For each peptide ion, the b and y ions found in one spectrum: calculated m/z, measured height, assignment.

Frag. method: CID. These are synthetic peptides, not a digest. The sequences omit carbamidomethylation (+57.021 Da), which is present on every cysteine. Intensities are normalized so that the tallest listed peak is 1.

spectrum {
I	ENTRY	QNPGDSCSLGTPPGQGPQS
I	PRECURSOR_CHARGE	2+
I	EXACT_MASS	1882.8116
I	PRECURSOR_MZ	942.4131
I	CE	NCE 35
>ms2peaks
[331.161, 0.01] y3
[340.162, 0.01] b3
[388.183, 0.02] y4
[397.183, 0.01] b4
[512.210, 0.01] b5
[516.241, 0.01] y5
[573.263, 0.01] y6
[599.242, 0.01] b6
[670.315, 0.02] y7
[759.273, 0.02] b7
[767.368, 1.00] y8
[846.305, 0.02] b8
[868.416, 0.04] y9
[925.437, 0.20] y10
[959.389, 0.09] b9
[1016.410, 0.04] b10
[1038.521, 0.02] y11
[1117.458, 0.77] b11
[1125.553, 0.02] y12
[1214.511, 0.01] b12
[1285.584, 0.01] y13
[1311.563, 0.01] b13
[1368.585, 0.01] b14
[1372.616, 0.02] y14
[1487.643, 0.01] y15
[1496.643, 0.05] b15
[1544.665, 0.01] y16
[1553.665, 0.01] b16
[1641.717, 0.01] y17
}

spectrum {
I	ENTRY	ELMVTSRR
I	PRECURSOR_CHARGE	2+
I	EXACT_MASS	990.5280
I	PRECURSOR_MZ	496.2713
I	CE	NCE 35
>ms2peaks
[175.119, 0.17] y1
[243.134, 0.16] b2
[260.154, 0.02] y4^2+
[309.688, 0.05] y5^2+
[331.220, 0.01] y2
[374.174, 0.11] b3
[375.208, 0.25] y6^2+
[418.252, 0.07] y3
[431.750, 1.00] y7^2+
[473.243, 0.04] b4
[519.300, 0.14] y4
[574.291, 0.01] b5
[618.368, 0.11] y5
[661.323, 0.01] b6
[749.409, 0.07] y6
[817.424, 0.28] b7
[862.493, 0.01] y7
}

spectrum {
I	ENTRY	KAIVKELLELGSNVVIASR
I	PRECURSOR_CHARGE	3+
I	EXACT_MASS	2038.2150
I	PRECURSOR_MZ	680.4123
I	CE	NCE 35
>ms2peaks
[200.139, 0.01] b2
[262.151, 0.04] y2
[273.174, 0.01] y5^2+
[313.223, 0.06] b3
[333.188, 0.10] y3
[335.218, 0.01] b6^2+
[412.292, 0.13] b4
[423.246, 0.11] y8^2+
[446.272, 0.28] y4
[448.302, 0.05] b8^2+
[508.298, 0.08] y10^2+
[512.824, 0.10] b9^2+
[540.387, 0.08] b5
[545.341, 1.00] y5
[569.366, 0.33] b10^2+
[597.876, 0.12] b11^2+
[629.362, 0.04] y12^2+
[641.392, 0.09] b12^2+
[644.409, 0.22] y6
[669.429, 0.26] b6
[698.414, 0.13] b13^2+
[747.948, 0.49] b14^2+
[750.425, 0.02] y14^2+
[758.452, 0.17] y7
[782.513, 0.09] b7
[797.482, 0.29] b15^2+
[814.473, 0.04] y15^2+
[845.484, 0.22] y8
[854.024, 0.24] b16^2+
[889.543, 0.14] b17^2+
[895.598, 0.15] b8
[902.505, 0.41] y9
[920.549, 0.13] y17^2+
[933.059, 0.73] b18^2+
[956.067, 0.28] y18^2+
[1015.589, 0.11] y10
[1024.640, 0.09] b9
[1137.724, 0.02] b10
[1144.632, 0.04] y11
[1194.746, 0.03] b11
[1257.716, 0.02] y12
[1281.778, 0.02] b12
[1395.821, 0.01] b13
[1494.889, 0.01] b14
}

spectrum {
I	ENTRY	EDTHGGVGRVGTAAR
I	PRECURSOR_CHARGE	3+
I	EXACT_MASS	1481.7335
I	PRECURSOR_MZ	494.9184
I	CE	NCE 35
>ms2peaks
[159.100, 0.01] y3^2+
[175.119, 0.02] y1
[209.624, 0.01] y4^2+
[242.095, 0.01] b4^2+
[245.077, 0.01] b2
[246.156, 0.01] y2
[270.606, 0.01] b5^2+
[317.193, 0.01] y3
[346.124, 0.01] b3
[348.651, 0.01] b7^2+
[365.720, 0.01] y7^2+
[377.162, 0.01] b8^2+
[394.230, 0.17] y8^2+
[418.241, 0.01] y4
[443.764, 0.03] y9^2+
[455.212, 0.04] b9^2+
[475.262, 0.08] y5
[483.183, 0.72] b4
[500.786, 1.00] y11^2+
[504.746, 0.01] b10^2+
[533.257, 0.01] b11^2+
[540.205, 0.01] b5
[569.315, 0.12] y12^2+
[574.331, 0.07] y6
[597.226, 0.01] b6
[619.839, 0.10] y13^2+
[654.818, 0.03] b14^2+
[677.353, 0.01] y14^2+
[696.295, 0.01] b7
[730.432, 0.01] y7
[753.316, 0.01] b8
[787.453, 0.01] y8
[943.543, 0.01] y10
[1000.565, 0.01] y11
[1008.486, 0.01] b10
}

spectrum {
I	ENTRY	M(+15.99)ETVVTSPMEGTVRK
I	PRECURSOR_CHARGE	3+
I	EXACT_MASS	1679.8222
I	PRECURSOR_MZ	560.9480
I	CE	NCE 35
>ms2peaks
[252.169, 0.01] y4^2+
[277.085, 0.23] b2
[303.214, 0.04] y2
[345.201, 0.02] y6^2+
[378.133, 0.08] b3
[402.282, 0.03] y3
[459.247, 0.23] y8^2+
[477.201, 0.04] b4
[502.763, 0.12] y9^2+
[503.330, 0.13] y4
[553.287, 0.35] y10^2+
[560.352, 0.01] y5
[576.270, 0.04] b5
[602.821, 0.70] y11^2+
[652.356, 0.61] y12^2+
[677.317, 0.04] b6
[689.394, 0.06] y6
[702.879, 1.00] y13^2+
[764.349, 0.02] b7
[767.401, 0.13] y14^2+
[767.866, 0.13] b14^2+
[820.435, 0.02] y7
[861.402, 0.02] b8
[917.487, 0.03] y8
[992.443, 0.01] b9
[1004.519, 0.01] y9
[1105.567, 0.01] y10
[1178.507, 0.01] b11
[1204.635, 0.01] y11
[1404.752, 0.01] y13
}

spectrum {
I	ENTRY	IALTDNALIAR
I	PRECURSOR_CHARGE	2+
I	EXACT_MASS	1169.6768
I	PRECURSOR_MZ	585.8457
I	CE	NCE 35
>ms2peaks
[175.119, 0.03] y1
[185.128, 0.13] b2
[246.156, 0.24] y2
[272.184, 0.01] y5^2+
[298.213, 0.13] b3
[329.206, 0.01] y6^2+
[359.240, 0.34] y3
[399.260, 0.13] b4
[437.243, 0.01] y8^2+
[472.324, 0.21] y4
[493.785, 1.00] y9^2+
[514.287, 0.12] b5
[529.304, 0.09] y10^2+
[543.361, 0.12] y5
[628.330, 0.05] b6
[657.404, 0.21] y6
[699.367, 0.06] b7
[772.431, 0.46] y7
[812.451, 0.14] b8
[873.479, 0.82] y8
[925.535, 0.15] b9
[986.563, 0.57] y9
[996.572, 0.05] b10
[1057.600, 0.09] y10
}

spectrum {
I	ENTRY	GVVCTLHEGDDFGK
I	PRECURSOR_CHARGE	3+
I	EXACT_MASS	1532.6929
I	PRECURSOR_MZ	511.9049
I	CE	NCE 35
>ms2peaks
[147.113, 0.01] y1
[157.097, 0.06] b2
[176.105, 0.01] y3^2+
[204.134, 0.01] y2
[256.166, 0.06] b3
[319.643, 0.01] y6^2+
[351.203, 0.04] y3
[384.164, 0.01] y7^2+
[384.197, 0.01] b7^2+
[416.196, 0.02] b4
[448.718, 0.01] b8^2+
[452.693, 0.09] y8^2+
[466.230, 0.01] y4
[477.229, 0.01] b9^2+
[517.244, 0.01] b5
[534.743, 0.01] b10^2+
[559.759, 0.14] y10^2+
[581.257, 0.01] y5
[592.256, 0.02] b11^2+
[630.328, 0.05] b6
[638.278, 0.01] y6
[639.775, 1.00] y11^2+
[738.843, 0.01] y13^2+
[767.321, 0.03] y7
[767.387, 0.03] b7
[896.429, 0.01] b8
[904.380, 0.01] y8
[1017.464, 0.01] y9
[1118.511, 0.01] y10
}

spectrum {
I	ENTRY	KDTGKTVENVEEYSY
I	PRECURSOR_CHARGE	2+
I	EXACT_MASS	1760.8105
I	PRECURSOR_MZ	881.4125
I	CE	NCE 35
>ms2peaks
[244.129, 0.01] b2
[269.113, 0.08] y2
[345.177, 0.01] b3
[402.198, 0.03] b4
[430.230, 0.01] b8^2+
[432.177, 0.12] y3
[487.251, 0.01] b9^2+
[530.293, 0.21] b5
[561.219, 0.06] y4
[601.307, 0.11] b11^2+
[631.341, 0.06] b6
[665.828, 0.19] b12^2+
[680.817, 0.01] y11^2+
[690.262, 0.10] y5
[709.328, 0.11] y12^2+
[730.409, 0.37] b7
[747.360, 0.83] b13^2+
[759.852, 0.03] y13^2+
[789.330, 0.05] y6
[790.876, 1.00] b14^2+
[817.365, 0.09] y14^2+
[859.452, 0.38] b8
[903.373, 0.04] y7
[973.495, 0.17] b9
[1032.416, 0.09] y8
[1072.563, 0.62] b10
[1131.484, 0.04] y9
[1201.606, 0.46] b11
[1232.532, 0.06] y10
[1330.649, 0.44] b12
[1360.627, 0.02] y11
[1417.648, 0.03] y12
[1493.712, 0.07] b13
[1518.696, 0.22] y13
[1580.744, 0.01] b14
[1633.723, 0.09] y14
}

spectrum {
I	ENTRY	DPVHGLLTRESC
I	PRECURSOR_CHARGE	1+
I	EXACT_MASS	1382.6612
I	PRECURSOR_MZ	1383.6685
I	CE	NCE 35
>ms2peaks
[395.123, 0.01] y3
[449.214, 0.01] b4
[506.236, 0.01] b5
[551.224, 0.01] y4
[619.320, 0.01] b6
[652.272, 0.01] y5
[732.404, 0.01] b7
[765.356, 0.01] y6
[833.452, 0.01] b8
[878.440, 0.01] y7
[935.461, 0.01] y8
[989.553, 0.01] b9
[1072.520, 0.02] y9
[1118.595, 0.01] b10
[1171.589, 0.03] y10
[1205.627, 0.01] b11
[1268.642, 1.00] y11
}

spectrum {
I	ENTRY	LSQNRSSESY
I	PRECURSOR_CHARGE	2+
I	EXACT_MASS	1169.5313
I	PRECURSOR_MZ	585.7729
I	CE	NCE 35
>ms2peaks
[182.081, 0.19] y1
[201.123, 0.05] b2
[269.113, 0.59] y2
[300.167, 0.01] b5^2+
[329.182, 0.02] b3
[343.683, 0.01] b6^2+
[387.199, 0.02] b7^2+
[398.156, 0.06] y3
[421.686, 0.02] y7^2+
[443.225, 0.09] b4
[451.720, 0.12] b8^2+
[485.188, 0.04] y4
[485.715, 0.36] y8^2+
[495.236, 0.80] b9^2+
[529.231, 0.18] y9^2+
[572.220, 0.10] y5
[599.326, 0.24] b5
[686.358, 0.17] b6
[728.321, 0.08] y6
[773.390, 0.27] b7
[842.364, 0.22] y7
[902.433, 1.00] b8
[970.422, 0.16] y8
[989.465, 0.23] b9
[1057.454, 0.07] y9
}